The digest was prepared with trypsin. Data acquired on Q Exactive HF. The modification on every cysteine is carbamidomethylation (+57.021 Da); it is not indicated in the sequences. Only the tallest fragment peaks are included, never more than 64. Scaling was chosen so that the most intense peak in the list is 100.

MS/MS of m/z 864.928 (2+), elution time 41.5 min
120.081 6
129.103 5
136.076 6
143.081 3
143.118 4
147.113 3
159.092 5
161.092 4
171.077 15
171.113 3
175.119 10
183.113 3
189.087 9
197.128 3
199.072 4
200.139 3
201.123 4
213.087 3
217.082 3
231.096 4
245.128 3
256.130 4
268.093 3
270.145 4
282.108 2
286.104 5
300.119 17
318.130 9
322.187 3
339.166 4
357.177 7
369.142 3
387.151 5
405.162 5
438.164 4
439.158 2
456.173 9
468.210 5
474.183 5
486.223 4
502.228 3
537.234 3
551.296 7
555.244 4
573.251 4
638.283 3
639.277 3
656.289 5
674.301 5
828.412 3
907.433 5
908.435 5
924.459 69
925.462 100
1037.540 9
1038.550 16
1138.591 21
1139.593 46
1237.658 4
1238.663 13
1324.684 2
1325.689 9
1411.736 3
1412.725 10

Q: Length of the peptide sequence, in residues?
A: Number of residues: 15.

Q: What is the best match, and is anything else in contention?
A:
* STESSVTIPFEQTFR 99%

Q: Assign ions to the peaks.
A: 175.119: y1 | 322.187: y2 | 551.296: y4 | 924.459: y7 | 1037.540: y8 | 1138.591: y9 | 1237.658: y10 | 1324.684: y11 | 1411.736: y12 | 189.087: b2 | 318.130: b3 | 405.162: b4 | 907.433: y7-NH3 | 171.077: b2-H2O | 300.119: b3-H2O | 387.151: b4-H2O | 474.183: b5-H2O | 573.251: b6-H2O | 674.301: b7-H2O | 161.092: a2 | 502.228: int. PFEQ | 120.081: Imm-F | 908.435: y7-NH3 isotope

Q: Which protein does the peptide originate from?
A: Pro-phenoloxidase 2 (PPO2, C0LV92, Locusta migratoria), residues 550 to 564.

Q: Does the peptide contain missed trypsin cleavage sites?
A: No missed sites.